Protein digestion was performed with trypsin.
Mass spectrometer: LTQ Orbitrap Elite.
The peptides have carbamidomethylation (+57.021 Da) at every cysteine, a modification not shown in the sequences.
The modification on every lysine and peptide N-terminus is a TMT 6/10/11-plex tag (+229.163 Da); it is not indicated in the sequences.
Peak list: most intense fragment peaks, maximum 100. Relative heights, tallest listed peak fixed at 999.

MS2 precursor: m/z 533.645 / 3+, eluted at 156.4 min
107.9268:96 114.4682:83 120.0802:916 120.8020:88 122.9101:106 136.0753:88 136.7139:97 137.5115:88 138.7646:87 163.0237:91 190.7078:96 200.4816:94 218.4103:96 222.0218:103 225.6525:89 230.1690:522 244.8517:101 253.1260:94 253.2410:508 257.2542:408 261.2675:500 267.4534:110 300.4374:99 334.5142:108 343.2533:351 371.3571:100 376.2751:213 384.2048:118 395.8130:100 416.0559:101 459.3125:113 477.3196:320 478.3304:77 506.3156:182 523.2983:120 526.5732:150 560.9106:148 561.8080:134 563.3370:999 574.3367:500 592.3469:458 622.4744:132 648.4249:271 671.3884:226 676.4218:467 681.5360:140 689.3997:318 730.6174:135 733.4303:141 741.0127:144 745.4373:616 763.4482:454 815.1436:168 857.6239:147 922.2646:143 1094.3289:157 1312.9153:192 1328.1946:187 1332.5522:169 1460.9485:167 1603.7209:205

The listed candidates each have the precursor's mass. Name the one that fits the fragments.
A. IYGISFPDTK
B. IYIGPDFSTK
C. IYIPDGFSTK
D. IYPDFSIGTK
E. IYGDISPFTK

A - IYGISFPDTK. Per candidate, the matched b and y ions number 9 for A, 5 for B, 4 for C, 4 for D and 5 for E.

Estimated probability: 99%
Labelled peaks:
120.0802 → imm(F)
136.0753 → imm(Y)
230.1690 → cleaved tag
343.2533 → b1
376.2751 → y1
459.3125 → y2-H2O
477.3196 → y2
506.3156 → b2
563.3370 → b3
574.3367 → y3-H2O
592.3469 → y3
648.4249 → a4
671.3884 → y4-H2O
676.4218 → b4
689.3997 → y4
745.4373 → b5-H2O
763.4482 → b5